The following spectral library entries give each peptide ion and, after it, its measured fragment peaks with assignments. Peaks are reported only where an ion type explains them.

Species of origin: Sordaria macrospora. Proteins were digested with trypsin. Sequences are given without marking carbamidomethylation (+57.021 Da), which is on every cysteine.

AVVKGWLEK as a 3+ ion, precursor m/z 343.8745
72.0783 68 imm. V
74.0607 6 y1++
84.0451 2 imm. E-H2O
84.0814 32 imm. K-NH3
86.0970 36 imm. L/I
102.0557 3 imm. E
129.1021 100 y1-H2O+
130.0863 12 y1-NH3+
143.1177 78 a2+
147.1126 23 y1+
159.0912 7 imm. W
171.1130 15 b2+
171.1490 14 internal VV-CO
186.1223 1 internal KG
199.1442 2 internal VV
215.1389 1 internal LE-CO
228.1702 4 internal VK
243.1343 2 internal LE
244.1073 10 internal GW
258.1440 9 y2-H2O+
276.1542 12 y2+
357.1918 7 internal GWL
372.2051 8 y6-NH3++
380.7220 6 y6++
389.2376 8 y3+
430.2562 8 y7++
479.7808 2 y8++
485.2870 4 internal KGWL
486.2364 2 internal GWLE
575.3146 4 y4+
614.3262 3 y5-H2O+
632.3406 69 y5+
760.4349 28 y6+
859.4965 2 y7+
Estimated confidence: very strong, 99%

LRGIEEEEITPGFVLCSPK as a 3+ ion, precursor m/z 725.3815
244.1655 5 y2+
302.1490 5 internal PGF
331.1956 4 y3+
401.2164 7 internal PGFV
414.2149 3 b7++
491.2271 8 y4+
502.7650 21 y9++
569.3386 3 b5+
585.7993 9 b10++
604.3176 16 y5+
698.3755 8 b6+
703.3843 14 y6+
827.4286 23 b7+
850.4492 13 y7+
907.4672 29 y8+
956.4692 82 b8+
1004.5283 100 y9+
1041.5573 6 a9+
1069.5520 29 b9+
1105.5642 15 y10+
1152.5822 11 b10-H2O+
1170.6010 27 b10+
Estimated confidence: strong, 90%